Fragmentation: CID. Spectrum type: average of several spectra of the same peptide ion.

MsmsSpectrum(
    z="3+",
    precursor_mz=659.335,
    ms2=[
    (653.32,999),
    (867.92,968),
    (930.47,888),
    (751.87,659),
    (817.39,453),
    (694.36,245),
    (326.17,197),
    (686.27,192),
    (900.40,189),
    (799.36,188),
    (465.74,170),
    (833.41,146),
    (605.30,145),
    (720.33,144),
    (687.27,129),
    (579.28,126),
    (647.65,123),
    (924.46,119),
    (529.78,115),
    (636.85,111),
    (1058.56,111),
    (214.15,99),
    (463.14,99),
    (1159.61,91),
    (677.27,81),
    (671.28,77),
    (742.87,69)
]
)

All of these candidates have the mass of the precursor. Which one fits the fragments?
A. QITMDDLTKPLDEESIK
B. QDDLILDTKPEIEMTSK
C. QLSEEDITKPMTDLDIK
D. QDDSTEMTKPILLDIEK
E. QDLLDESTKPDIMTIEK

Answer: A (QITMDDLTKPLDEESIK). b and y ions matched: 13 for A, 1 for B, 2 for C, 1 for D and 1 for E.

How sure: confident, 99%
Ion assignments:
653.32 parent-H2O+++
867.92 y15++
930.47 y8
751.87 y13++
694.36 y12++
326.17 b3-NH3
686.27 b6-H2O
900.40 b8-H2O
799.36 b7-H2O
465.74 y8++
833.41 y7
605.30 y5
720.33 y6
687.27 b6-H2O isotope
924.46 y16++
529.78 y9++
636.85 y11++
1058.56 y9
214.15 a2
463.14 internal TMDD
1159.61 y10
671.28 internal PLDEES
742.87 y13-H2O++